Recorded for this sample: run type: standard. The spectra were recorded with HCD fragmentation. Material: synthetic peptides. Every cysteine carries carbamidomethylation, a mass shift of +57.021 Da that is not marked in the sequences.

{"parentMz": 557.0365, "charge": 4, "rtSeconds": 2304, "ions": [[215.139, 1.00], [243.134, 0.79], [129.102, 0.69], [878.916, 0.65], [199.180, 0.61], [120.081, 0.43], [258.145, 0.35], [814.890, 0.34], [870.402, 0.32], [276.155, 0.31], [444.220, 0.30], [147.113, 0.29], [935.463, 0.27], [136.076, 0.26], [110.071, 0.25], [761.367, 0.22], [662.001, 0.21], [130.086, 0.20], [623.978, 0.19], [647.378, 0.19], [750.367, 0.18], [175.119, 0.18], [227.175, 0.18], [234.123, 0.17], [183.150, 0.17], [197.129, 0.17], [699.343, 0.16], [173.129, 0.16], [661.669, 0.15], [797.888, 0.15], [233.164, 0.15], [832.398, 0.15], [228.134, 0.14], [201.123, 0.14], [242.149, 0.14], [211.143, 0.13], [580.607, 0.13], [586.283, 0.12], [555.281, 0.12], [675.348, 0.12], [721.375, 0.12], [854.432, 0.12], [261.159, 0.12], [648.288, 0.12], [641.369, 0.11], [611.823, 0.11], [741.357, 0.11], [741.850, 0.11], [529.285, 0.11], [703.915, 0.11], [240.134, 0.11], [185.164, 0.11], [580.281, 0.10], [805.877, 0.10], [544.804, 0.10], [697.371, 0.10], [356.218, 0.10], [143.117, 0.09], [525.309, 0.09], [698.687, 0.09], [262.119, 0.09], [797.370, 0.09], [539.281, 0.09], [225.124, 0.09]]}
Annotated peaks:
y1 +K 147.113
y2 +E 276.155
y5 +QED 648.288
y6 +L 761.367
y7 +A 832.398
y12^2+ 750.367
y13^2+ +E 814.890
y14^2+ +Q 878.916
y14^3+ 586.283
y15^2+ +I 935.463
y15^3+ 623.978
y16^3+ +L 661.669
b2 +LE 243.134
b3 +L 356.218
b11^2+ 697.371
y1-H2O 129.102
y1-NH3 130.086
y2-H2O 258.145
y12-H2O^2+ 741.357
y12-NH3^2+ 741.850
y13-H2O^2+ 805.877
y14-NH3^2+ 870.402
b2-H2O 225.124
a2 215.139
int(LI-CO) 199.180
int(LI) 227.175
int(IQ) 242.149
imm(H) 110.071
y16^3+ M+1 662.001
Best candidate: LELIQELRTCHALQEDEK (0.99)
Modifications: only the fixed ones
Elemental formula: C94H157N27O33S
Calculated mass: 2224.1158 Da
Precursor error: +0.5 ppm
Backbone bonds with an ion: 10 of 17
Measured neutral mass: 2224.117 Da
Stretches of unproven order: L1-E2, L7-H11, Q14-D16